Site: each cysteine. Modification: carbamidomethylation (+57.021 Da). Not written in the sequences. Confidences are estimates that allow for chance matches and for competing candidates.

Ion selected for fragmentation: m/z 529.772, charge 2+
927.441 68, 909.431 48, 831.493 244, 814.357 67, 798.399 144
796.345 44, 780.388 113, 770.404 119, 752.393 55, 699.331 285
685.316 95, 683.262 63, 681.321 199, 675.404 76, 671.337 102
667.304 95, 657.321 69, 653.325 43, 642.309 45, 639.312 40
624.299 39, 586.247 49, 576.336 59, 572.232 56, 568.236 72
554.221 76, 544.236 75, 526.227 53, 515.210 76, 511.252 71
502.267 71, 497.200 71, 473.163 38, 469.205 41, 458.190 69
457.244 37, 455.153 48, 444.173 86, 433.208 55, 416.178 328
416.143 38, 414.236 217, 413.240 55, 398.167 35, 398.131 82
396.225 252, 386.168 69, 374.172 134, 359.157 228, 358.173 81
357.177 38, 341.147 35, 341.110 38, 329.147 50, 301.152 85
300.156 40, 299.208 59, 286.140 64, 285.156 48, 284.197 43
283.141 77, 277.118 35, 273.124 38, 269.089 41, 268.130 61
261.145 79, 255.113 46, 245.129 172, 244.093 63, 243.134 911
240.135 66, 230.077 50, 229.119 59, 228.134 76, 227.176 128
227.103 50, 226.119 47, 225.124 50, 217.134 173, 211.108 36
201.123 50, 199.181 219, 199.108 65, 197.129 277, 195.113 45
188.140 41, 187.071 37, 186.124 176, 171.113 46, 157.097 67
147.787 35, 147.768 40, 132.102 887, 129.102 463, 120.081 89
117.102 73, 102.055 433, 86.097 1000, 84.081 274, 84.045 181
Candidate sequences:
* ILGEGN(+0.98)GGVEL: near certain, 99%
Chemical formula: C45H75N11O18
Calculated monoisotopic mass: 1057.5292 Da
Intensity explained: 46%
Neutral mass: 1057.529 Da
Order not shown by the fragments: G5-G7
Fragment annotation: 86.097 imm(L/I), 243.134 y2-H2O, 132.102 y1, 102.055 imm(E), 699.331 b8, 199.181 a2, 681.321 b8-H2O, 84.045 imm(E-H2O), 798.399 b9, 227.176 b2, 770.404 a9, 780.388 b9-H2O, 671.337 a8, 261.145 y2, 927.441 b10, 814.357 y9-H2O, 286.140 internal GVE, 244.093 internal GEG, 268.130 internal GVE-H2O, 413.240 b4, 230.077 internal GN(+0.98)G, 329.147 internal N(+0.98)GGV, 909.431 b10-H2O, 642.309 b7, 284.197 b3, 300.156 internal LGE, 624.299 b7-H2O, 357.177 internal LGEG

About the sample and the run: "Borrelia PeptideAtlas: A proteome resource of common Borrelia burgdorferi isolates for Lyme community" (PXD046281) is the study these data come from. The sample was obtained from Borreliella burgdorferi. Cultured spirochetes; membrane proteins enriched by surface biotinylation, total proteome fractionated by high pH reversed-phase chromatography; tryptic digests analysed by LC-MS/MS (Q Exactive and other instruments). Sample conditions: run type: fraction series; strain: B31-5A4; extract: total proteome, high pH reversed-phase fractionation; fraction: fraction 7.